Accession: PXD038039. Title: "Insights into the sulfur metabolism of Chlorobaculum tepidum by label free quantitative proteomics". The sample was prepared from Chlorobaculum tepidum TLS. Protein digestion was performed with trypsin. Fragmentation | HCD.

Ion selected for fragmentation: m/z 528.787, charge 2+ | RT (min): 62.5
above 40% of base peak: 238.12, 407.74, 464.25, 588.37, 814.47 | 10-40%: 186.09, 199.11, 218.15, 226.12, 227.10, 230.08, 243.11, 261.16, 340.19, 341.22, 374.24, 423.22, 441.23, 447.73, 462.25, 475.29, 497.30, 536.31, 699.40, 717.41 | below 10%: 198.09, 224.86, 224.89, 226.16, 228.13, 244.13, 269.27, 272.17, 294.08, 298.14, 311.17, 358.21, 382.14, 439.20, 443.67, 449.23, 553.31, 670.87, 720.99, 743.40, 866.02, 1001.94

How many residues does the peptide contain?
Length: 10 residues.

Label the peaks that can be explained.
261.16 y2; 374.24 y3; 475.29 y4; 588.37 y5; 717.41 y6; 814.47 y7; 407.74 y7^2; 243.11 b3; 244.13 y2-17; 699.40 y6-18; 186.09 int(AN); 199.11 int(PE-28); 227.10 int(PE); 228.13 int(IN); 340.19 int(PEL); 441.23 int(PELT)

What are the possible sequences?
GANPELTINK - 99%

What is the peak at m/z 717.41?
At m/z 717.41 the ion is y6, which denotes the last 6 residues (ELTINK), charge 1+.

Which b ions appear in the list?
b3.

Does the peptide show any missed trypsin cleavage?
No, none.